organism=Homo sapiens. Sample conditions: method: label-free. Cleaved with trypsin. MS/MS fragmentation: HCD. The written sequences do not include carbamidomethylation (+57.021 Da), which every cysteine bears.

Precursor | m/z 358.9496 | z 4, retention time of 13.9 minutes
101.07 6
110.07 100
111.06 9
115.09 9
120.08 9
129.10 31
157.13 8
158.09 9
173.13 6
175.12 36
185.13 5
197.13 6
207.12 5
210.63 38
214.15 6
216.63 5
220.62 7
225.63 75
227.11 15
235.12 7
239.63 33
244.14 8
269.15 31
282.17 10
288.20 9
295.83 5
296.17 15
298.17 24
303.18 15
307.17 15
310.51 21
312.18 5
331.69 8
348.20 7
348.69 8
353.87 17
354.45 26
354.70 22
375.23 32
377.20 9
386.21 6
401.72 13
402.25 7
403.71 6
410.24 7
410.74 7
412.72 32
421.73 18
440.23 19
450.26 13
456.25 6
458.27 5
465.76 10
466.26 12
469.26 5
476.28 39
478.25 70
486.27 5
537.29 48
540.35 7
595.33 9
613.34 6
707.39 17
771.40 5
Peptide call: SRPHLAGTHTSLR
P(correct): 99%
Could also be: n/a
Modified residues: none
Monoisotopic mass: 1431.7695 Da
Mass error: -0.1 ppm
Cleavages seen: 9 of 12
Taxon: Homo sapiens
Precursor neutral mass: 1431.769 Da
Order not fixed by the main ion series: S1-R2, P3-H4, G7-T8
Peak labels: 175.12: y1, 288.20: y2, 375.23: y3, 476.28: y4, 613.34: y5, 307.17: y5++, 771.40: y7, 386.21: y7++, 421.73: y8++, 595.33: y11++, 244.14: b2, 478.25: b4, 239.63: b4++, 296.17: b5++, 331.69: b6++, 158.09: y1-NH3, 458.27: y4-H2O, 298.17: y5-H2O++, 348.69: y6-H2O++, 377.20: y7-H2O++, 412.72: y8-H2O++, 469.26: y9-H2O++, 227.11: b2-NH3, 401.72: b8-H2O++, 450.26: a4, 354.45: precursor-H2O++++, 354.70: precursor-NH3++++, 157.13: internal LA-CO, 185.13: internal LA, 207.12: internal PH-CO, 235.12: internal PH, 110.07: H immonium
Probable second peptide in the scan: KQLGLPHQR (3+, m/z 359.55): 303.18: y2, 440.23: y3, 537.29: y4, 540.35: b5, 707.39: y6